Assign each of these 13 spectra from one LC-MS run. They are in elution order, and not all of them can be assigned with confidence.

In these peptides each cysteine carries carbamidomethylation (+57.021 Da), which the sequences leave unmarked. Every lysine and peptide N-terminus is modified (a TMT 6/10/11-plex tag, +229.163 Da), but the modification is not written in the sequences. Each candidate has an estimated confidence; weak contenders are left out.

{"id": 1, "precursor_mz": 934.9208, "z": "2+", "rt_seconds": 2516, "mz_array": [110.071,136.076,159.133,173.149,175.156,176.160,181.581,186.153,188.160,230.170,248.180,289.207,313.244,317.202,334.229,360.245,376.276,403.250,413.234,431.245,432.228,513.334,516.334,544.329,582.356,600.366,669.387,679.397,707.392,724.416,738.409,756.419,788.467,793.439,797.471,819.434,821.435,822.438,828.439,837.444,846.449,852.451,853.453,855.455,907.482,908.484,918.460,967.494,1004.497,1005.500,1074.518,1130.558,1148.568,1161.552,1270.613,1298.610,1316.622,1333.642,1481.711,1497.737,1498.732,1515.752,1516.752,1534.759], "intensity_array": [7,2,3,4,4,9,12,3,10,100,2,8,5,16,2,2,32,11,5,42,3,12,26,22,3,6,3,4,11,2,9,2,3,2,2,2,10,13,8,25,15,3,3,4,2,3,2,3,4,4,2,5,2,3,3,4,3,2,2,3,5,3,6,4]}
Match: SNIYNNS(+79.97)S(+79.97)SHK
Conf.: 95%
Backbone bonds with an ion: 8 of 10
Protein match: Uncharacterized protein (PF3D7_0822900, Q8IB63)
Taxon: Plasmodium falciparum
Fragment assignments: 110.07 (Imm-H), 136.08 (Imm-Y), 230.17 (cleaved tag), 289.21 (a1), 317.20 (b1), 376.28 (y1), 403.25 (a2), 413.23 (b2-H2O), 431.25 (b2), 513.33 (y2), 516.33 (a3), 544.33 (b3), 582.36 (y3-H2O), 600.37 (y3), 669.39 (y4-H3PO4), 679.40 (a4), 707.39 (b4), 793.44 (a5), 821.44 (b5), 918.46 (b6-NH3), 1004.50 (b7-H3PO4), 1005.50 (b7-H3PO4+i)

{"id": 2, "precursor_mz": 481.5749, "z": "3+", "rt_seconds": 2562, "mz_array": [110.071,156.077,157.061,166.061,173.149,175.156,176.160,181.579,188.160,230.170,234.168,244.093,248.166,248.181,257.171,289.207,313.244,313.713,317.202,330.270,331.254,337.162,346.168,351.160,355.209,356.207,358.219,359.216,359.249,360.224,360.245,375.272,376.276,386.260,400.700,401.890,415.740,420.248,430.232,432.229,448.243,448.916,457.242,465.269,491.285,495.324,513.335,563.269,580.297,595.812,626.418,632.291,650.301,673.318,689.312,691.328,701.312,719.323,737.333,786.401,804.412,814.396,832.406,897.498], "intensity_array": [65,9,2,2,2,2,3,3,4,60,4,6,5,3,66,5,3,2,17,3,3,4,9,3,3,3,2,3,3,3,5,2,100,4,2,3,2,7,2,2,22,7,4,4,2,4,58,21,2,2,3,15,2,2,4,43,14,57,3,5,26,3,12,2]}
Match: SMDSS(+79.97)IHK
Conf.: 75%
Next best: SMDS(+79.97)SIHK, probability 25%
Same sequence; the site is what is uncertain.
Protein match: Uncharacterized protein (PF3D7_1021700, Q8IJI6)
Taxon: Plasmodium falciparum
Fragment assignments (top candidate): 110.07 (Imm-H), 230.17 (cleaved tag), 257.17 (y2^2), 289.21 (a1), 313.71 (y3^2), 317.20 (b1), 359.25 (y1-NH3), 376.28 (y1), 420.25 (a2), 430.23 (b2-H2O), 448.24 (b2), 448.92 (parent-H3PO4^3), 495.32 (y2-H2O), 513.34 (y2), 563.27 (b3), 626.42 (y3), 632.29 (b4-H2O), 650.30 (b4), 719.32 (b5-H3PO4), 832.41 (b6-H3PO4), 897.50 (y6-H3PO4)

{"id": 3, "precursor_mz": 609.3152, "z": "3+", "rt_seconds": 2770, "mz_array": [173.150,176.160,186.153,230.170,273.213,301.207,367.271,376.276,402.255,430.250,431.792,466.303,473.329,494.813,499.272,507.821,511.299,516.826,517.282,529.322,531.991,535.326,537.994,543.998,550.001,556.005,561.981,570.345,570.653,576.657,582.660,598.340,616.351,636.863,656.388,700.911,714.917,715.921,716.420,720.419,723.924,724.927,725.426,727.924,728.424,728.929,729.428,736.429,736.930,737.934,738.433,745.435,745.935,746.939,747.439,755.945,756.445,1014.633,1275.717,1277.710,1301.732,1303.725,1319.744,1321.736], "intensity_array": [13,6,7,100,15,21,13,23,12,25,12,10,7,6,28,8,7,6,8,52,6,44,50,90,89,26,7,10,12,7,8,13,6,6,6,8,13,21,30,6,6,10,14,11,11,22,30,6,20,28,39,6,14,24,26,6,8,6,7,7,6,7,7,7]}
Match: AESVT(+79.97)S(+79.97)EKK
Conf.: 80%
Next best: AES(+79.97)VTS(+79.97)EKK, probability 15%
Same sequence; the site is what is uncertain.
Protein match: Polyadenylate-binding protein-interacting protein 1, putative (PF3D7_1107300, Q8IIS9)
Taxon: Plasmodium falciparum
Fragment assignments (top candidate): 230.17 (cleaved tag), 273.21 (a1), 301.21 (b1), 367.27 (y2^2), 376.28 (y1), 402.26 (a2), 430.25 (b2), 431.79 (y3^2), 466.30 (y4-H3PO4^2), 499.27 (b3-H2O), 517.28 (b3), 576.66 (parent-H3PO4^3), 598.34 (b4-H2O), 616.35 (b4)

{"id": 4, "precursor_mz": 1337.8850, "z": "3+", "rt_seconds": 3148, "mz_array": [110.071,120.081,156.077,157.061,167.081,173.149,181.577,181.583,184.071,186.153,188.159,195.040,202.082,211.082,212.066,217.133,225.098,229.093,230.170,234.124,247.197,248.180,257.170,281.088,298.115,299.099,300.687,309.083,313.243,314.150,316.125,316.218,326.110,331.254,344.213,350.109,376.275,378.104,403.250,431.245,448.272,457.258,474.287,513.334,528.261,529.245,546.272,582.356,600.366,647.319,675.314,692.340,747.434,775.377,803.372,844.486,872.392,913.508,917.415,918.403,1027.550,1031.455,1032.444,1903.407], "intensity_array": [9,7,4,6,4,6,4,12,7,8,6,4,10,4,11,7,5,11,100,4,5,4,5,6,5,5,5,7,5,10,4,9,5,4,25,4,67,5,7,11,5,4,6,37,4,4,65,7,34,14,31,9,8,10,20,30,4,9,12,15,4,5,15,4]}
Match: NSDEQNNSNNNNNNSSSSNFCSNNNS(+79.97)PFSHK
Conf.: 90%
Backbone bonds with an ion: 12 of 30
Protein match: DNA-(apurinic or apyrimidinic site) endonuclease (APE1, O97240)
Taxon: Plasmodium falciparum
Fragment assignments: 110.07 (Imm-H), 120.08 (Imm-F), 184.07 (internal NS-H2O), 202.08 (internal NS), 225.10 (internal SH), 229.09 (internal NN), 230.17 (cleaved tag), 257.17 (y2^2), 298.12 (internal NNS-H2O), 300.69 (y3^2), 316.13 (internal NNS), 316.22 (a1), 344.21 (b1), 376.28 (y1), 403.25 (a2), 431.25 (b2), 457.26 (y6-H3PO4^2), 513.33 (y2), 528.26 (b3-H2O), 529.25 (b3-NH3), 546.27 (b3), 582.36 (y3-H2O), 600.37 (y3), 647.32 (a4), 675.31 (b4), 747.43 (y4), 775.38 (a5), 803.37 (b5), 844.49 (y5), 913.51 (y6-H3PO4), 917.42 (b6), 1027.55 (y7-H3PO4), 1031.46 (b7)

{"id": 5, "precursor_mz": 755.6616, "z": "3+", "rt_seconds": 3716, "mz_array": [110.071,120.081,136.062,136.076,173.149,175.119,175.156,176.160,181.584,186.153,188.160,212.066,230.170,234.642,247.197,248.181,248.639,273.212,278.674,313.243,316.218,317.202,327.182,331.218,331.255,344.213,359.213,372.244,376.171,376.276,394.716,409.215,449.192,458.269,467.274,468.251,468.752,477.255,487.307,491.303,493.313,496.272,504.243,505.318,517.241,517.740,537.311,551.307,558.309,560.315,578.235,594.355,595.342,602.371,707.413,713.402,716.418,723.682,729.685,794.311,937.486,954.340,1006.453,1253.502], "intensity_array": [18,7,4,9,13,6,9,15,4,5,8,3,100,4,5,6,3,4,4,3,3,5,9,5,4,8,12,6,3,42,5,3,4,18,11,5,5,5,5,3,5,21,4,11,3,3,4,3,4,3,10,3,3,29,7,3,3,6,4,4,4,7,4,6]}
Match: SRES(+79.97)Y(+79.97)FM(+15.99)NNEPEK
Conf.: 80%
Next best: S(+79.97)RES(+79.97)YFM(+15.99)NNEPEK, probability 10%
Same sequence; the site is what is uncertain.
Protein match: Alpha/beta-hydrolase, putative (PF3D7_1328500, A0A5K1K859)
Taxon: Plasmodium falciparum
Fragment assignments (top candidate): 120.08 (Imm-F), 136.08 (Imm-Y), 230.17 (cleaved tag), 317.20 (b1), 376.17 (b4-H2O^2), 376.28 (y1), 487.31 (y2-H2O), 505.32 (y2), 602.37 (y3), 713.40 (y4-H2O)

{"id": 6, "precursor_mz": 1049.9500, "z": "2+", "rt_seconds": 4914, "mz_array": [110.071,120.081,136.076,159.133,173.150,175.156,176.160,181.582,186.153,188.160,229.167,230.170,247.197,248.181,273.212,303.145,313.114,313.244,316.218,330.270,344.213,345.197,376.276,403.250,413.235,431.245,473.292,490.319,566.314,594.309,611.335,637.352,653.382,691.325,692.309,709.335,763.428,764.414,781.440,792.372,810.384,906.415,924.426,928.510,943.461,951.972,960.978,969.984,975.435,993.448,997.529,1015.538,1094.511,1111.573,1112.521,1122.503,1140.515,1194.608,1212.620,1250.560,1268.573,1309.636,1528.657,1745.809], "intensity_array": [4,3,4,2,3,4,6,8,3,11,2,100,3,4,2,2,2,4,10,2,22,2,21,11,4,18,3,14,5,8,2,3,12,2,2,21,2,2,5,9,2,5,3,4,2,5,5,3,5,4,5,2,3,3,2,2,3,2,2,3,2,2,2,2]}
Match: NSYDT(+79.97)NS(+79.97)FQYNK
Conf.: 99%
Backbone bonds with an ion: 9 of 11
Protein match: Uncharacterized protein (PF3D7_0822900, Q8IB63)
Taxon: Plasmodium falciparum
Fragment assignments: 120.08 (Imm-F), 136.08 (Imm-Y), 230.17 (cleaved tag), 316.22 (a1), 344.21 (b1), 376.28 (y1), 403.25 (a2), 413.24 (b2-H2O), 431.25 (b2), 473.29 (y2-NH3), 490.32 (y2), 566.31 (a3), 594.31 (b3), 653.38 (y3), 691.33 (b4-H2O), 692.31 (b4-NH3), 709.34 (b4), 763.43 (y4-H2O), 764.41 (y4-NH3), 781.44 (y4), 792.37 (b5-H3PO4), 906.42 (b6-H3PO4), 928.51 (y5), 997.53 (y6-H3PO4), 1111.57 (y7-H3PO4)

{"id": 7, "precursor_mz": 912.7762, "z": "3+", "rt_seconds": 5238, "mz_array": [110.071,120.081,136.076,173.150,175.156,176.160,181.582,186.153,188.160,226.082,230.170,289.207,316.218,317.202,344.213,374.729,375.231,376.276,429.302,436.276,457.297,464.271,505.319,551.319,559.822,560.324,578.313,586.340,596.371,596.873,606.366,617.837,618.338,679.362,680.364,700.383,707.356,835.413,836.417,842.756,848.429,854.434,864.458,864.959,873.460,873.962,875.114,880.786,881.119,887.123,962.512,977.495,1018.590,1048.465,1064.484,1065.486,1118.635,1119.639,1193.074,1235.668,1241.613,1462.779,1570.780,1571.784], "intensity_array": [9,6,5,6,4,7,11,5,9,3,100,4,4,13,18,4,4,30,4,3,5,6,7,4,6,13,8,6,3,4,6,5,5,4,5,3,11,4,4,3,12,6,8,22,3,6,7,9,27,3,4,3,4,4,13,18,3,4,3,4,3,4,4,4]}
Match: SFNEQNDILDDTS(+79.97)LSSREK
Conf.: 40%
Next best: SFNEQNDILDDTSLS(+79.97)SREK, probability 30%; SFNEQNDILDDT(+79.97)SLSSREK, probability 20%; SFNEQNDILDDTSLSS(+79.97)REK, probability 10%
Same sequence; the site is what is uncertain.
Protein match: AP-1 complex subunit gamma, putative (PF3D7_1455500, Q8IKS3)
Taxon: Plasmodium falciparum
Fragment assignments (top candidate): 120.08 (Imm-F), 230.17 (cleaved tag), 289.21 (a1), 317.20 (b1), 374.73 (y4^2), 376.28 (y1), 436.28 (a2), 464.27 (b2), 505.32 (y2), 559.82 (y8-H3PO4^2), 578.31 (b3), 679.36 (a4), 707.36 (b4), 835.41 (b5), 836.42 (b5+i), 1064.48 (b7), 1118.64 (y8-H3PO4), 1119.64 (y8-H3PO4+i)

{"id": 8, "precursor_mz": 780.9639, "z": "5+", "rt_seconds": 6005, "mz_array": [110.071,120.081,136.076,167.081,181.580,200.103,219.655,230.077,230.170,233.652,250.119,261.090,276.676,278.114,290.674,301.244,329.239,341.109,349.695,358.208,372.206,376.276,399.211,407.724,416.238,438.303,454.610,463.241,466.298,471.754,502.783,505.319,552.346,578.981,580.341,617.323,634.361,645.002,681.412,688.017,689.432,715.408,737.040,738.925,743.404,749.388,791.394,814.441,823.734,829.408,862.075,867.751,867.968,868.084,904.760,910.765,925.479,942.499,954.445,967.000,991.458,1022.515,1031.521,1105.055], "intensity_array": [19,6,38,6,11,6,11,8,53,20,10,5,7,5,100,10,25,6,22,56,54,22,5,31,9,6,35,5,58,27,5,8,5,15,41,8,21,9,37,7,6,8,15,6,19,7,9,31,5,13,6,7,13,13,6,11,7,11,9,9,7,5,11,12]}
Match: VHNYAQMEDNYFET(+79.97)DEEDKRVDEEK
Conf.: 98%
Backbone bonds with an ion: 16 of 24
Protein match: Chromodomain-helicase-DNA-binding protein 1 homolog, putative (PF3D7_1023900, Q8IJG6)
Taxon: Plasmodium falciparum
Fragment assignments: 110.07 (Imm-H), 120.08 (Imm-F), 136.08 (Imm-Y), 200.10 (internal AQ), 230.08 (internal DN), 230.17 (cleaved tag), 233.65 (b2^2), 250.12 (internal NY-CO), 261.09 (internal ME), 278.11 (internal NY), 290.67 (b3^2), 301.24 (a1), 329.24 (b1), 372.21 (b4^2), 376.28 (y1), 399.21 (b5-NH3^2), 407.72 (b5^2), 438.30 (a2), 454.61 (y7^3), 463.24 (b6-NH3^2), 466.30 (b2), 471.75 (b6^2), 502.78 (y6^2), 505.32 (y2), 552.35 (a3), 578.98 (y10^3), 580.34 (b3), 617.32 (y11^3), 634.36 (y3), 681.41 (y7^2), 715.41 (a4), 738.93 (y8^2), 743.40 (b4), 749.39 (y4), 814.44 (b5), 862.08 (y16^3), 867.97 (y10^2), 925.48 (y11^2), 942.50 (b6), 967.00 (y12-H3PO4^2), 1031.52 (y13-H3PO4^2), 1105.06 (y14-H3PO4^2)

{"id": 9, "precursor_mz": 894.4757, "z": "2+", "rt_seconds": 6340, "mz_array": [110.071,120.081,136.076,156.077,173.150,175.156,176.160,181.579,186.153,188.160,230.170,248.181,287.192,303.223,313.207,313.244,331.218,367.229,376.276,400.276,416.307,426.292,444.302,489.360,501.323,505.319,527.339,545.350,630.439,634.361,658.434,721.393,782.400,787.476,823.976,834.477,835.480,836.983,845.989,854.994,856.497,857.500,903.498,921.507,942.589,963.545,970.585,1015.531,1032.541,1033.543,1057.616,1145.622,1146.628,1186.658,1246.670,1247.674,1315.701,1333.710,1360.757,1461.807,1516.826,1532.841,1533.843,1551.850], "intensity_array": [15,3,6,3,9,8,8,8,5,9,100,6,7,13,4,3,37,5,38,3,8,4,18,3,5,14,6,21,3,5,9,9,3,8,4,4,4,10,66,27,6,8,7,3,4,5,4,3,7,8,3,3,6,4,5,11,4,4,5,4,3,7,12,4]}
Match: TITLES(+79.97)LSEEK
Conf.: 99%
Backbone bonds with an ion: 10 of 10
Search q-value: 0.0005
Protein match: Uncharacterized protein (PF3D7_1217500, Q8I5N3)
Taxon: Plasmodium falciparum
Fragment assignments: 230.17 (cleaved tag), 303.22 (a1), 331.22 (b1), 376.28 (y1), 416.31 (a2), 426.29 (b2-H2O), 444.30 (b2), 505.32 (y2), 527.34 (b3-H2O), 545.35 (b3), 630.44 (a4), 634.36 (y3), 658.43 (b4), 721.39 (y4), 787.48 (b5), 834.48 (y5), 835.48 (y5+i), 856.50 (b6-H3PO4), 903.50 (y6-H3PO4), 1032.54 (y7-H3PO4), 1033.54 (y7-H3PO4+i), 1145.62 (y8-H3PO4), 1246.67 (y9-H3PO4)

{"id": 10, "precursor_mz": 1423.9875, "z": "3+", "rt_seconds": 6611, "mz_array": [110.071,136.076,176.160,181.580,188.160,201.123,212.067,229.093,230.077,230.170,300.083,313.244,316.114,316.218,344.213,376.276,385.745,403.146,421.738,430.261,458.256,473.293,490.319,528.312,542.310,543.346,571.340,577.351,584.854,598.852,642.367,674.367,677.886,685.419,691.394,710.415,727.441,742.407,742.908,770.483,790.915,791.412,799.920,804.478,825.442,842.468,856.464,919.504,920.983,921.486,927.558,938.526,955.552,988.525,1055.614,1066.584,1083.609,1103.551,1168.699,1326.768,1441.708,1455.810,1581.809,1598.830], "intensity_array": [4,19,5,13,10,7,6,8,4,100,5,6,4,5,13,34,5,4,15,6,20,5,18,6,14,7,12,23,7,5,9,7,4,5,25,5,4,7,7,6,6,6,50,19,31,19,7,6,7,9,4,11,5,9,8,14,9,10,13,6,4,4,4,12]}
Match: NNIRDIQISAEDLEYSDNNNVDSGYDS(+79.97)DINSNK
Conf.: 60%
Next best: NNIRDIQISAEDLEYSDNNNVDSGY(+79.97)DSDINSNK, probability 20%; NNIRDIQISAEDLEYSDNNNVDS(+79.97)GYDSDINSNK, probability 10%
Same sequence; the site is what is uncertain.
Protein match: Uncharacterized protein (PF3D7_1450500, Q8IKX1)
Taxon: Plasmodium falciparum
Fragment assignments (top candidate): 136.08 (Imm-Y), 201.12 (internal IS), 229.09 (internal NN), 230.08 (internal DN), 230.17 (cleaved tag), 316.11 (internal AED), 316.22 (a1), 344.21 (b1), 376.28 (y1), 403.15 (internal SAED), 421.74 (b5^2), 430.26 (a2), 458.26 (b2), 473.29 (y2-NH3), 490.32 (y2), 542.31 (b7^2), 543.35 (a3), 571.34 (b3), 577.35 (y3), 598.85 (b8^2), 642.37 (b9^2), 674.37 (y4-NH3), 677.89 (b10^2), 691.39 (y4), 710.42 (b4-NH3), 727.44 (b4), 742.41 (b11^2), 742.91 (b11^2+i), 790.92 (b12-H2O^2), 791.41 (b12-NH3^2), 799.92 (b12^2), 804.48 (y5), 825.44 (b5-NH3), 842.47 (b5), 856.46 (b13^2), 919.50 (y6), 920.98 (b14^2), 921.49 (b14^2+i), 927.56 (a6), 938.53 (b6-NH3), 955.55 (b6), 988.53 (y7-H3PO4), 1055.61 (a7), 1066.58 (b7-NH3), 1083.61 (b7), 1103.55 (b17^2), 1581.81 (b12-NH3), 1598.83 (b12)

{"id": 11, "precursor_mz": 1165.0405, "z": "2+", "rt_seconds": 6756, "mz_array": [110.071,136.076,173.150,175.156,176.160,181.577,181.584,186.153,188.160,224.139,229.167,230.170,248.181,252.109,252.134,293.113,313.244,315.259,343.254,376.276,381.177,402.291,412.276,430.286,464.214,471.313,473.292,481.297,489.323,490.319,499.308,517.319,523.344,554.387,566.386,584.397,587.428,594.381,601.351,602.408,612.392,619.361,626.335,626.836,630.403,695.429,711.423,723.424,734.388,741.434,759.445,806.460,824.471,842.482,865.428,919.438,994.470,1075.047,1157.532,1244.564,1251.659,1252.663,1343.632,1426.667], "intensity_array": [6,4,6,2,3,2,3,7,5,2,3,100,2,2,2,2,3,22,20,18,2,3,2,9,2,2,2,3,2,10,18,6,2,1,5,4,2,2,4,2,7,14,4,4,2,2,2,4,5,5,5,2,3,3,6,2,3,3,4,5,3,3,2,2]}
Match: ISS(+79.97)IEM(+15.99)VSYEMDENK
Conf.: 55%
Next best: ISSIEM(+15.99)VS(+79.97)YEMDENK, probability 40%
Same sequence; the site is what is uncertain.
Protein match: glutamate--cysteine ligase (PF3D7_0918900, Q8I2W4)
Taxon: Plasmodium falciparum
Fragment assignments (top candidate): 136.08 (Imm-Y), 230.17 (cleaved tag), 293.11 (internal YE), 315.26 (a1), 343.25 (b1), 376.28 (y1), 402.29 (a2), 412.28 (b2-H2O), 430.29 (b2), 473.29 (y2-NH3), 490.32 (y2), 499.31 (b3-H3PO4), 601.35 (y3-H2O), 612.39 (b4-H3PO4), 619.36 (y3), 734.39 (y4), 741.43 (b5-H3PO4), 865.43 (y5), 994.47 (y6), 1157.53 (y7), 1244.56 (y8), 1343.63 (y9), 1426.67 (y10-CH4SO)

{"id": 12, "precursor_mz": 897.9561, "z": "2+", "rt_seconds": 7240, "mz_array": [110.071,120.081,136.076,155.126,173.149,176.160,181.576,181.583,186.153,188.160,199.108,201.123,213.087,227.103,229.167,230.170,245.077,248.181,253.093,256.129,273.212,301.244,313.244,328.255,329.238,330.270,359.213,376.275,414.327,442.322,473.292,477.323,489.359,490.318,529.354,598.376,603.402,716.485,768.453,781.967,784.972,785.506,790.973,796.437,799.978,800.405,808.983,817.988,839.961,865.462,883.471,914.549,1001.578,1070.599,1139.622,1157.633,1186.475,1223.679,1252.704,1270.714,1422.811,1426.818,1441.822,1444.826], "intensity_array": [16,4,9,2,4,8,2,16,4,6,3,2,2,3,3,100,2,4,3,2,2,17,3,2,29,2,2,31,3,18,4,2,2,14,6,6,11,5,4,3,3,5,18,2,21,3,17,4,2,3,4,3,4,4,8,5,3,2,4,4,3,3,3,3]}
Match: VLSS(+79.97)SES(+79.97)ILNK
Conf.: 95%
Backbone bonds with an ion: 7 of 10
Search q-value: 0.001
Protein match: Serine esterase, putative (PF3D7_1116100, C6S3F2)
Taxon: Plasmodium falciparum
Fragment assignments: 230.17 (cleaved tag), 301.24 (a1), 329.24 (b1), 376.28 (y1), 414.33 (a2), 442.32 (b2), 473.29 (y2-NH3), 490.32 (y2), 529.35 (b3), 598.38 (b4-H3PO4), 603.40 (y3), 716.49 (y4), 785.51 (y5-H3PO4), 914.55 (y6-H3PO4), 1001.58 (y7-H3PO4)

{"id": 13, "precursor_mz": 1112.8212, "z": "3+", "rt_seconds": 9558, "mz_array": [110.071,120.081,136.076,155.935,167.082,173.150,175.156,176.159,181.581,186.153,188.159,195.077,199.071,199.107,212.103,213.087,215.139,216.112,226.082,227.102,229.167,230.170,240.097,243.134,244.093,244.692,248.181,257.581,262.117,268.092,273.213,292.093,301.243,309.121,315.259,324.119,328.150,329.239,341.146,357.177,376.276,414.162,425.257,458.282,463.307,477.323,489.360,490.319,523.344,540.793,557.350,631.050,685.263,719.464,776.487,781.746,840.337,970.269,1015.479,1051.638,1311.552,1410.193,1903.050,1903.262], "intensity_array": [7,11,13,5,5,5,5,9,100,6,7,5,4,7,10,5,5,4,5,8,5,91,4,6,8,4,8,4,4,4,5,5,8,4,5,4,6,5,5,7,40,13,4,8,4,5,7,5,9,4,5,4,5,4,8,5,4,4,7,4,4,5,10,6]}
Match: VEVLS(+79.97)DM(+15.99)DNEENYMNS(+79.97)GDLGPVFK
Conf.: 65%
Next best: VEVLS(+79.97)DM(+15.99)DNEENY(+79.97)MNSGDLGPVFK, probability 10%; VEVLSDM(+15.99)DNEENY(+79.97)MNS(+79.97)GDLGPVFK, probability 5%; VEVLS(+79.97)DMDNEENY(+79.97)M(+15.99)NSGDLGPVFK, probability 5%
Same sequence; the site is what is uncertain.
Protein match: Rhoptry surface protein CERLI1 (CERLI1, O96188)
Taxon: Plasmodium falciparum
Fragment assignments (top candidate): 120.08 (Imm-F), 136.08 (Imm-Y), 230.17 (cleaved tag), 301.24 (a1), 329.24 (b1), 376.28 (y1), 458.28 (b2), 523.34 (y2), 557.35 (b3), 719.46 (y4), 776.49 (y5)

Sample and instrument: Organism: Plasmodium falciparum 3D7. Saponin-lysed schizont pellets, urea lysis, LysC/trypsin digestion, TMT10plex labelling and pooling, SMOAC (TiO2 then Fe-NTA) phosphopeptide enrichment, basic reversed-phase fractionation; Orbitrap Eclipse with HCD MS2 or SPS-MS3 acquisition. Sample conditions: strain: 3D7 DiCre PP7-HA:loxP; material: schizonts (saponin-lysed parasite pellet); medium: RPMI 1640 with Albumax II in human erythrocytes; extract: SMOAC phosphopeptide enrichment, basic reversed-phase fractionation; tmt channels: vehicle (DMSO) vs rapamycin-induced PP7 disruption, 5 each; fraction: fraction 4. Proteins were subjected to digestion with trypsin. Fragmentation by HCD; spectra measured on Orbitrap Eclipse.